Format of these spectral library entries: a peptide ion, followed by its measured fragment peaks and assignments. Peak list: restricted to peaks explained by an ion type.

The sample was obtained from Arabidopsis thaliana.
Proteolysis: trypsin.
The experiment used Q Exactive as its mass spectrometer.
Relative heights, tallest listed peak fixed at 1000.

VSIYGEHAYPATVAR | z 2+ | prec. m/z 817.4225
| 493.263 | 283 | (y9++)
| 586.297 | 295 | (y11++)
| 614.357 | 790 | (y6+)
| 667.825 | 743 | (y12++)
| 724.368 | 289 | (y13++)
| 758.380 | 149 | (a7+)
| 777.418 | 729 | (y7+)
| 786.368 | 186 | (b7+)
| 808.425 | 131 | (precursor-H2O++)
| 848.464 | 1000 | (y8+)
| 857.407 | 134 | (b8+)
| 985.528 | 775 | (y9+)
| 1020.478 | 204 | (b9+)
| 1114.549 | 143 | (y10+)
| 1171.585 | 942 | (y11+)
| 1334.659 | 805 | (y12+)
Chance of being right: 99%